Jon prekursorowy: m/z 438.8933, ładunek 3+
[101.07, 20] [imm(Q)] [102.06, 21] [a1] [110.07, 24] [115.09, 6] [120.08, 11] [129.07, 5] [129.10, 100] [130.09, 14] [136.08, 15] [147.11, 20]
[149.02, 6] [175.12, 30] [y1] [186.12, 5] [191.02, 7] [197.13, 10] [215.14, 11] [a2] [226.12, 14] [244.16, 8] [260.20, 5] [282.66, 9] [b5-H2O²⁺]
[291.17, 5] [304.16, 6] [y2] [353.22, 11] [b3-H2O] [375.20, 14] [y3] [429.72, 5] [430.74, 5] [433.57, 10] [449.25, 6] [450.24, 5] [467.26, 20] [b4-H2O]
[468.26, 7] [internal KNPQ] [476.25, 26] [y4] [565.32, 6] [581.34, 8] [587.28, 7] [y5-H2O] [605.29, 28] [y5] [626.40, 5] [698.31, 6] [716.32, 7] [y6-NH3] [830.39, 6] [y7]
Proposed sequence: ELKNPQETAER
P(correct): 99%
Precursor error: +0.4 ppm
Share of listed intensity explained: 42%
Bond coverage: 6 of 10
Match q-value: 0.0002
Source protein: Probable arginine--tRNA ligase, mitochondrial (RARS2, Q5T160)
Residues: 416-426

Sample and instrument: Species listed for the study: Homo sapiens and Mus musculus. Digestion protease: trypsin. Data acquired on Q Exactive.